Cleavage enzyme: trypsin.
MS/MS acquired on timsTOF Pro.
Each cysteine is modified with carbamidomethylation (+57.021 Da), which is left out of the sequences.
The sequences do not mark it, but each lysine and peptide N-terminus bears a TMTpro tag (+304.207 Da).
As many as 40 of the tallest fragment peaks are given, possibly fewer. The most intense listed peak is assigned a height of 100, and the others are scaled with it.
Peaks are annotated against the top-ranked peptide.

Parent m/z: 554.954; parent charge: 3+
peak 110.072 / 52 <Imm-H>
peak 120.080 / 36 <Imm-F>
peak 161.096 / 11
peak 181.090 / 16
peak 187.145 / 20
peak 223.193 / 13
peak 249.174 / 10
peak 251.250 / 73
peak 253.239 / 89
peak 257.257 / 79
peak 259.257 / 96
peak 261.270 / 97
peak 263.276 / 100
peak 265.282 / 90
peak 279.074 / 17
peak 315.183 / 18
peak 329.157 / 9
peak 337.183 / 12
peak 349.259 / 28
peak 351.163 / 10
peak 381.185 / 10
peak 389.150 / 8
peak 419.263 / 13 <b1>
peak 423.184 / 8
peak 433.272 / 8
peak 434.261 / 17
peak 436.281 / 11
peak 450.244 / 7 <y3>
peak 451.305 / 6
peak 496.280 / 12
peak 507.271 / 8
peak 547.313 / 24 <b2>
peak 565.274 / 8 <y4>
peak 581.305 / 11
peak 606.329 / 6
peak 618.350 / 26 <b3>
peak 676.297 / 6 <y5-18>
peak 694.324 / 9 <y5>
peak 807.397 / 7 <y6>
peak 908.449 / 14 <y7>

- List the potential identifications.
  1. NQAHTLEDFQR 99%

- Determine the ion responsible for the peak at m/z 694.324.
  m/z 694.324 = y5; the last 5 residues (EDFQR), charge 1+.

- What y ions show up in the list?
  y3, y4, y5, y6 and y7.